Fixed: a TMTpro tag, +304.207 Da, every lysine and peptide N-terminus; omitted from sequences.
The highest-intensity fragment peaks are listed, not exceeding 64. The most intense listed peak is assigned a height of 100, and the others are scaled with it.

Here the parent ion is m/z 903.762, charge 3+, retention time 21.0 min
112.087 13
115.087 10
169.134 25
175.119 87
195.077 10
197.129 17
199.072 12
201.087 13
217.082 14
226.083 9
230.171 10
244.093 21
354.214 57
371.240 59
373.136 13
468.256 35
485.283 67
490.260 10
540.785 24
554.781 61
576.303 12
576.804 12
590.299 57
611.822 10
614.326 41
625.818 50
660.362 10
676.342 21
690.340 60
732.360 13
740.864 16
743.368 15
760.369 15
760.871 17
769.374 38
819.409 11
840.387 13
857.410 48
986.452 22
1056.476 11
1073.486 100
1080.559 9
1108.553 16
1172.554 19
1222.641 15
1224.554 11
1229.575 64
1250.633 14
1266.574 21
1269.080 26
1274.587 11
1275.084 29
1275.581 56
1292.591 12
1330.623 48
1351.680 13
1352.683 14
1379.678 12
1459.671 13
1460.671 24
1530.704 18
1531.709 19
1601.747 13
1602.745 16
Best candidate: SREQSSEAAETGVSENEENPVR
How sure: 0.99
Other possibilities: none close
Modifications: only the fixed ones | Elemental formula: C102[13C]7H178N32[15N]2O46 | Theoretical neutral mass: 2708.2810 Da | Explained intensity: 80% | Cleavages seen: 15 of 21 | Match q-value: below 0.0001 | From protein: Sister chromatid cohesion protein PDS5 homolog A (PDS5A, Q29RF7) | Protein positions: 1182-1203 | Protein's organism: Homo sapiens | Observed mass: 2708.264 Da
Assignments:
- 175.119: y(1)
- 371.240: y(3)
- 485.283: y(4)
- 614.326: y(5)
- 743.368: y(6)
- 857.410: y(7)
- 986.452: y(8)
- 1073.486: y(9)
- 1172.554: y(10)
- 1229.575: y(11)
- 1330.623: y(12)
- 1459.671: y(13)
- 1530.704: y(14)
- 1601.747: y(15)
- 490.260: b(6)++
- 1108.553: b(7)
- 554.781: b(7)++
- 590.299: b(8)++
- 1250.633: b(9)
- 625.818: b(9)++
- 1379.678: b(10)
- 690.340: b(10)++
- 740.864: b(11)++
- 769.374: b(12)++
- 354.214: y(3)-NH3
- 468.256: y(4)-NH3
- 840.387: y(7)-NH3
- 660.362: b(3)-NH3
- 760.369: b(12)-H2O++
- 1080.559: a(7)
- 1222.641: a(9)
- 1351.680: a(10)
- 169.134: int PV-CO
- 197.129: int PV
- 199.072: int SE-H2O
- 201.087: int EA
- 217.082: int SE
- 226.083: int EN-H2O
- 244.093: int EN
- 373.136: int ENE
- 112.087: imm(R-NH3)
- 760.871: b(12)-H2O++ isotope
- 1352.683: a(10) isotope
- 1531.709: y(14) isotope
- 1602.745: y(15) isotope

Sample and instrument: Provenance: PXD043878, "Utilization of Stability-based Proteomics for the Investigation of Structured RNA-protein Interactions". The sample was sourced from Homo sapiens. Sample details: strain: LNCaP; material: nuclear lysate. Digestion protease: trypsin. Fragmentation was carried out by HCD, with Orbitrap Exploris 480 as the instrument.